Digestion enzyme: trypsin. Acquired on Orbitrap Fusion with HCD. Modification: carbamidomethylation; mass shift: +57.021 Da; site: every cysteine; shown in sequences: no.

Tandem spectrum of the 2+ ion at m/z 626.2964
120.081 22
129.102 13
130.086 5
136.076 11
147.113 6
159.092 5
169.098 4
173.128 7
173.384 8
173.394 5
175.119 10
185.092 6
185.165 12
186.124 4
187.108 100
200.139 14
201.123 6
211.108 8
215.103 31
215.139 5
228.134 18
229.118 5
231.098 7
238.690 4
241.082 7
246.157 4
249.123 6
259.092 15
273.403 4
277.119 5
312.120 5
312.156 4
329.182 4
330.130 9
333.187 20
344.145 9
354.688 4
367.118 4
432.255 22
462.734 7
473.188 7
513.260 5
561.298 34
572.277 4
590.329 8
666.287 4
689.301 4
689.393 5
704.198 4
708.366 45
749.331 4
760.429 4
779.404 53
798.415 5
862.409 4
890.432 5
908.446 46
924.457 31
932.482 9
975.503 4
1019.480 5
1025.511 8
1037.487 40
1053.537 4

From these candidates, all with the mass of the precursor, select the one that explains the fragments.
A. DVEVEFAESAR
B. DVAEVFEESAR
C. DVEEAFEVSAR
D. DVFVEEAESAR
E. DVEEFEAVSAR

Final answer: C, DVEEAFEVSAR. Matched b and y ions stand at 7 for A, 5 for B, 13 for C, 6 for D and 10 for E.

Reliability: near certain
Fragment assignments: 120.081 is immonium F, 175.119 is y1+, 187.108 is a2+, 201.123 is int. VE-CO, 211.108 is int. VE-H2O, 215.103 is b2+, 229.118 is int. VE, 231.098 is int. EE-CO, 241.082 is int. EE-H2O, 246.157 is y2+, 249.123 is int. FE-CO, 259.092 is int. EE, 277.119 is int. FE, 312.120 is int. EEA-H2O, 330.130 is int. EEA, 333.187 is y3+, 344.145 is b3+, 354.688 is y6++, 432.255 is y4+, 473.188 is b4+, 561.298 is y5+, 708.366 is y6+, 779.404 is y7+, 890.432 is y8-H2O+, 908.446 is y8+, 1019.480 is y9-H2O+, 1037.487 is y9+